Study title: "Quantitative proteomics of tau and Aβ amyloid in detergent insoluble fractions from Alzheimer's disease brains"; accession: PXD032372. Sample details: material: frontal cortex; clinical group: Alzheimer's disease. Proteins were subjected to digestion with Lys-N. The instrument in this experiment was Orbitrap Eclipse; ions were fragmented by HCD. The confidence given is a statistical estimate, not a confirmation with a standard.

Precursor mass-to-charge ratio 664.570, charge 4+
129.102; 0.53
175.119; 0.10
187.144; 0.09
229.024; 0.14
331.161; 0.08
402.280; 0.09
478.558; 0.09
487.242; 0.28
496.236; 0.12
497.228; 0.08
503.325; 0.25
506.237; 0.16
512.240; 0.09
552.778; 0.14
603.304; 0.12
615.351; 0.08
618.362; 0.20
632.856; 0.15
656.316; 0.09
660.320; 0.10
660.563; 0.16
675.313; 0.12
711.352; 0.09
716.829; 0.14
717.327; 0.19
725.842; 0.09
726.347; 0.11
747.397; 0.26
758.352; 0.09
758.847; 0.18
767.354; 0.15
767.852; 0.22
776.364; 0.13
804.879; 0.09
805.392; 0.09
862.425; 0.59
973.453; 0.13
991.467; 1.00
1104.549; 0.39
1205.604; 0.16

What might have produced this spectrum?
KSDGVKESSESTNTTIEDEDTKVR 99%

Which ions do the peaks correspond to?
175.12 = y1, 331.16 = b3, 402.28 = y3, 487.24 = b5, 496.24 = y8^2+, 503.33 = y4, 552.78 = y9^2+, 603.30 = y10^2+, 615.35 = b6, 618.36 = y5, 660.32 = parent-NH3^4+, 675.31 = b13^2+, 716.83 = b14-H2O^2+, 717.33 = b14-NH3^2+, 725.84 = b14^2+, 726.35 = b14^2+ 13C, 747.40 = y6, 767.35 = b15-H2O^2+, 767.85 = b15-NH3^2+, 776.36 = b15^2+, 804.88 = y14^2+, 862.43 = y7, 973.45 = y8-H2O, 991.47 = y8, 1104.55 = y9, 1205.60 = y10

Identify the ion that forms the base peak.
m/z: 991.467 | Ion: y8 | Description: the last 8 residues (EDEDTKVR), charge 1+

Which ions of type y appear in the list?
y1, y3, y4, y5, y6, y7, y8, y9, y10 and y14.

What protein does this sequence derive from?
Calcium/calmodulin-dependent protein kinase type II subunit alpha (CAMK2A, Q9UQM7), residues 323 to 346.